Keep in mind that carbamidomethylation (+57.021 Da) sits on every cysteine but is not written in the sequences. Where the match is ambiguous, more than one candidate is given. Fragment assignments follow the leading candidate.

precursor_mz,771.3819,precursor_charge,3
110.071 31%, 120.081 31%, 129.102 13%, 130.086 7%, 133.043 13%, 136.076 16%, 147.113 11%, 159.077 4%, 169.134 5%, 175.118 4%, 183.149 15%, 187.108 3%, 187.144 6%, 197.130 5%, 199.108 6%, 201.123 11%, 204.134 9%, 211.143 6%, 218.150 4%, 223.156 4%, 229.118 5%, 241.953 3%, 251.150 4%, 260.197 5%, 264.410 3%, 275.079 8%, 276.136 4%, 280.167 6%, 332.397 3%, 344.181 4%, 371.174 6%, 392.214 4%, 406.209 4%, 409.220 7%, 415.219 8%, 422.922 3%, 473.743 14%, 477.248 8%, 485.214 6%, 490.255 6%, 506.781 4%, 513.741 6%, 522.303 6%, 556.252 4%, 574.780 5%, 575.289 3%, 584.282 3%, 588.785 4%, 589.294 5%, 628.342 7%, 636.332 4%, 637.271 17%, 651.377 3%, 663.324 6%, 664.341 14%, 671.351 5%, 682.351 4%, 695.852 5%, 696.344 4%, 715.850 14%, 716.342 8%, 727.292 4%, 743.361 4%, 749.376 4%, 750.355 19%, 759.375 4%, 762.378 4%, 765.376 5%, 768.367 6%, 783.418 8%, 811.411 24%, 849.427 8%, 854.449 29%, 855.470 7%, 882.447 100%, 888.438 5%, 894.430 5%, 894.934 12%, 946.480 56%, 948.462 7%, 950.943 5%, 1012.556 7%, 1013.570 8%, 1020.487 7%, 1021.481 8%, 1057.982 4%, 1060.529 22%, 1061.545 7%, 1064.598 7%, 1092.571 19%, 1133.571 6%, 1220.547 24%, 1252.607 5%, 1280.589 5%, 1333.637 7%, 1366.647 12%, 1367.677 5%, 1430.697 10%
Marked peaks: Imm-F = 120.081, y_1-H2O = 129.102, y_1-NH3 = 130.086, Imm-C(cam) = 133.043, Imm-Y = 136.076, y_1 = 147.113, internal SA = 159.077, internal PV-CO = 169.134, internal PI-CO = 183.149, y_2-NH3 = 187.108, internal PV = 197.130, y_2 = 204.134, internal PI = 211.143, internal CN = 275.079, internal PIC = 371.174, b_7++ = 406.209, y_8++ = 473.743, y_4 = 477.248, internal PICN = 485.214, b_9++ = 490.255, b_5-H2O = 575.289, y_5 = 637.271, b_6 = 664.341, y_12++ = 715.850, y_6 = 750.355, prec-H2O+++ = 765.376, a_7 = 783.418, b_7 = 811.411, y_7 = 849.427, a_8 = 854.449, b_8 = 882.447, y_16-H2O++ = 894.934, y_8 = 946.480, y_9 = 1060.529, b_10 = 1092.571, y_10 = 1220.547, b_11 = 1252.607, y_11 = 1333.637, b_12 = 1366.647, y_12 = 1430.697
Match: YRSVSAFAPICNPVLCSWGK 99%
Modified residues: only the fixed ones
Calculated mass: 2311.1242 Da
Precursor mass error: -0.1 ppm
Intensity explained: 65%
Cleavages seen: 13 of 19
Taxon: Mus musculus
Measured neutral mass: 2311.124 Da
Stretches of unproven order: Y1-A6, S17-W18

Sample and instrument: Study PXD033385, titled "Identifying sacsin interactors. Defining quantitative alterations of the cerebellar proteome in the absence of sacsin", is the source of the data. Organisms in this study: Homo sapiens and Mus musculus. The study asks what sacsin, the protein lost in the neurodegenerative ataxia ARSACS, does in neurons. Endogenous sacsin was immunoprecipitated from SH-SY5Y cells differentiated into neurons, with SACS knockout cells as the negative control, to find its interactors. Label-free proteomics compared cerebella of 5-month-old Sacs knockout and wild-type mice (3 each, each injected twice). Conditions of this sample: strain: C57BL/6; material: cerebellum; genotype: wild type; extract: whole tissue lysate (8 M urea); method: Orbitrap Exploris 480. Protease for the digest: trypsin. Spectra were acquired by HCD fragmentation.